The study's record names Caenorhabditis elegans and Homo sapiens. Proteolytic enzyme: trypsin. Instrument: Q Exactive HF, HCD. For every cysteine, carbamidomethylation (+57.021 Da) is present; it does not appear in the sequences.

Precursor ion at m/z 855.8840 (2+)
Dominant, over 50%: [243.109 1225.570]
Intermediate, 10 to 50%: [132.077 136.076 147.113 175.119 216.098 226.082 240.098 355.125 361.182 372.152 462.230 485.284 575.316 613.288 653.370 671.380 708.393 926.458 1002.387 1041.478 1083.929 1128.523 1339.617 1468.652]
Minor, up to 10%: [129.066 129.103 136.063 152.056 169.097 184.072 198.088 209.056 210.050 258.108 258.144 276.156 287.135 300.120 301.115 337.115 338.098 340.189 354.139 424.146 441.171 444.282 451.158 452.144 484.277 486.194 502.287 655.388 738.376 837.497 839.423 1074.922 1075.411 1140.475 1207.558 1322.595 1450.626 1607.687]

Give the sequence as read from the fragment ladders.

Precursor m/z 855.8840 at 2+ works out to 1709.753 Da neutral mass.

In the y series, reading runs from the C-terminus and begins at water plus a proton (19.018):
y1 175.119: +156.101 = R
y 361.182: +186.063 = a gap consistent with W, or A + D, or E + G
y 462.230: +101.048 = T
y 575.316: +113.086 = L/I
y 738.376: +163.060 = Y
y 839.423: +101.047 = T
y 926.458: +87.035 = S
y 1041.478: +115.020 = D
y 1128.523: +87.045 = S
y 1225.570: +97.047 = P
y 1339.617: +114.047 = N
y 1468.652: +129.035 = E
What is left from the last y ion to MH+: 242.11 = a gap consistent with E + L/I, or N + Q

The b series goes from the N-terminus, and its starting value is a proton (1.007):
b2 243.109: +242.102 = a gap consistent with N + Q
b3 372.152: +129.043 = E
b4 486.194: +114.042 = N

That gives <gap 242.102>ENPSDSTYLT<gap 186.063>R; these steps do not settle the rest. Each L may be isoleucine.

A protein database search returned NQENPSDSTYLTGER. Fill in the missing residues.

242.102: NQ, 242.102 by calculation
186.063: GE, 186.064 by calculation
Peptide mass: 1709.749 Da (calculated).

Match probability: 99%
Marked peaks: immonium Y (136.076); y(1) (175.119); b(2)-NH3 (226.082); int(QE-H2O) (240.098); b(2) (243.109); int(QE) (258.108); y(2)-NH3 (287.135); int(PSD) (300.120); b(3)-H2O (354.139); b(3)-NH3 (355.125); y(3) (361.182); b(3) (372.152); y(4) (462.230); b(4) (486.194); y(5) (575.316); y(11)^2 (613.288); y(6) (738.376); y(7) (839.423); y(8) (926.458); y(9) (1041.478); y(10) (1128.523); y(11)-H2O (1207.558); y(11) (1225.570); y(12)-NH3 (1322.595); y(12) (1339.617); y(13) (1468.652)